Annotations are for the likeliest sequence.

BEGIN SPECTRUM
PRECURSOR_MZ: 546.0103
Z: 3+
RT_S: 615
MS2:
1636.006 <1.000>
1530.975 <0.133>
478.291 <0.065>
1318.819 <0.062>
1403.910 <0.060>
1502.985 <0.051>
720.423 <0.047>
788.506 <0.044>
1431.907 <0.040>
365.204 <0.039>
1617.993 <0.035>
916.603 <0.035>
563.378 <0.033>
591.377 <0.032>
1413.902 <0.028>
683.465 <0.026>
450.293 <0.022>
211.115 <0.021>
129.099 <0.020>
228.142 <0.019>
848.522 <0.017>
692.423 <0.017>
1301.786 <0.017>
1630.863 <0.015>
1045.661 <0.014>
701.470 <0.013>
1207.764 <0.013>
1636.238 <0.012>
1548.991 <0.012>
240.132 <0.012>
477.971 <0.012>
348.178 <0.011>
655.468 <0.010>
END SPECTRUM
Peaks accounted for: y6 at 701.470, y7 at 788.506, y8 at 916.603, b3 at 365.204, b4 at 478.291, b5 at 591.377, b6 at 720.423, b7 at 848.522, b11 at 1318.819, b12 at 1431.907, b13 at 1530.975, y6-H2O at 683.465, y8-NH3²⁺ at 450.293, b3-NH3 at 348.178, b11-NH3 at 1301.786, b12-H2O at 1413.902, a5 at 563.378, a6 at 692.423, a12 at 1403.910, a13 at 1502.985, prec at 1636.006
Proposed peptide: ARHLIEKSVRKIVS
Assignment confidence: 99%
Modified residues: none | Molecular formula: C72H130N24O19 | Theoretical neutral mass: 1634.9944 Da | Precursor error: +9.0 ppm | Cleavages seen: 9 of 13 | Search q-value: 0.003 | Source protein: Legumain (LGMN, Q99538) | Residues: 341-354 | Taxon: Homo sapiens | Observed mass: 1635.009 Da | Residues the ladder does not order: A1-H3, V9-K11

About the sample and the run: The sample comes from Homo sapiens. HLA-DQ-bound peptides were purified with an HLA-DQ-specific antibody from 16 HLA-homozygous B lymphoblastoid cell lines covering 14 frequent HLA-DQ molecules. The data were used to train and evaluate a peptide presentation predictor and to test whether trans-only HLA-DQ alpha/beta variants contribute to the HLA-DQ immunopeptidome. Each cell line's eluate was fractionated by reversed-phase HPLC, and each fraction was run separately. Conditions of this sample: run type: fraction series; strain: IHW09061; material: HLA-homozygous B lymphoblastoid cells; medium: RPMI with 15% fetal bovine serum and sodium pyruvate; extract: HLA-DQ-bound peptides (SPVL3 antibody affinity eluate); fraction: RP-HPLC fraction 18. Which protease was used? None; the peptides were measured undigested. Which instrument? TripleTOF 5600.